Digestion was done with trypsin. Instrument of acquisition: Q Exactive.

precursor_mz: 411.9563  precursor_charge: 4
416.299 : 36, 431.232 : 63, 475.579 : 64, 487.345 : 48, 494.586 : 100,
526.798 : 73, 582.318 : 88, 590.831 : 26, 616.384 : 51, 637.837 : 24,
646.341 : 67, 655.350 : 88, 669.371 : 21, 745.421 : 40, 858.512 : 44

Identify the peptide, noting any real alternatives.
YGDEQH(cam)LEEALKR, probability 0.85

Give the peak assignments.
494.59 (y12^3+), 655.35 (y10^2+), 582.32 (y9-17^2+), 526.80 (y8^2+), 646.34 (y10-18^2+), 475.58 (y11^3+), 616.38 (y5), 487.35 (y4), 858.51 (y7), 745.42 (y6), 416.30 (y3), 590.83 (y9^2+)

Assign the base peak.
The ion y12^3+ gives the peak at m/z 494.586; it corresponds to the last 12 residues (GDEQHLEEALKR), charge 3+.

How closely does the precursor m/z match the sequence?
Error +3.5 ppm vs. calculated m/z 411.9549.

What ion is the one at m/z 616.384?
The ion y5 gives the peak at m/z 616.384; it corresponds to the last 5 residues (EALKR), charge 1+.

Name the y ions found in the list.
y3, y4, y5, y6, y7, y8, y9, y10, y11 and y12.